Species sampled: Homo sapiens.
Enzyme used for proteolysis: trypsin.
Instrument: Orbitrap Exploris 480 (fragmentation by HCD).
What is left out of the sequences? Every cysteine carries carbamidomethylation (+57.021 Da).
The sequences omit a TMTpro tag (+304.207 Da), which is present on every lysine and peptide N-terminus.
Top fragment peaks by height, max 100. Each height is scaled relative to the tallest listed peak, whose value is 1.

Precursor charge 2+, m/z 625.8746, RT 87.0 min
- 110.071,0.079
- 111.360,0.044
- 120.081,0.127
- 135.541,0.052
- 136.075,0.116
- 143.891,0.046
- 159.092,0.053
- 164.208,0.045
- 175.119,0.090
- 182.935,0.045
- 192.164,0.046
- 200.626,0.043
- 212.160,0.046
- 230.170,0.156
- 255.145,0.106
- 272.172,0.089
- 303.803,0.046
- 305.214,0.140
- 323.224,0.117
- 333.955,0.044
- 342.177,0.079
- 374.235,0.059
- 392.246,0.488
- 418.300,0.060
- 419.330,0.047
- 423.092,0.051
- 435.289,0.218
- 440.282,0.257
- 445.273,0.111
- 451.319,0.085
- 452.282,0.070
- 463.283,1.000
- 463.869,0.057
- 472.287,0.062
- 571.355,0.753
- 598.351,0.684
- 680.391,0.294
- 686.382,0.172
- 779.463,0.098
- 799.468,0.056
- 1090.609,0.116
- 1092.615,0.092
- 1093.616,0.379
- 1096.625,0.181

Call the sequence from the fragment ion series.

Precursor m/z = 625.8746, charge = 2+, neutral mass = 1249.735 Da.

For the y series, read from the C-terminus and start from water plus a proton (19.018):
y1 175.119: +156.101 = R
y2 272.172: +97.053 = P
y4 472.287: +200.115 = a gap consistent with L/I + S, or T + V
y5 571.355: +99.068 = V
y6 686.382: +115.027 = a gap consistent with D
y7 799.468: +113.086 = L/I
From the last y ion up to MH+: 451.27 = F with the terminal +304.21

b series | from N-terminus | start H+ (1.007):
b1 452.282: +451.275 = F with the terminal +304.21
b3 680.391: +228.109 = a gap consistent with D + L/I, or E + V, or M + P
b4 779.463: +99.072 = V

What the steps support is FL[115.027]V[200.115]PR; they leave the rest open. Mass does not tell L from I, so L stands for either.

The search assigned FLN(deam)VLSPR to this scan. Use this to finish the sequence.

N(deam) weighs 115.027, for the gap of 115.027.
LS weighs 200.116, for the gap of 200.115.
Its calculated mass is 1249.736 Da, and the precursor gives 1249.735.

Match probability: 0.99
Annotation: 571.355 = y5 | 680.391 = b3 | 686.382 = y6 | 305.214 = cleaved tag | 120.081 = Imm-F | 255.145 = y2-NH3 | 779.463 = b4 | 175.119 = y1 | 272.172 = y2 | 342.177 = y3-NH3 | 452.282 = b1 | 472.287 = y4 | 799.468 = y7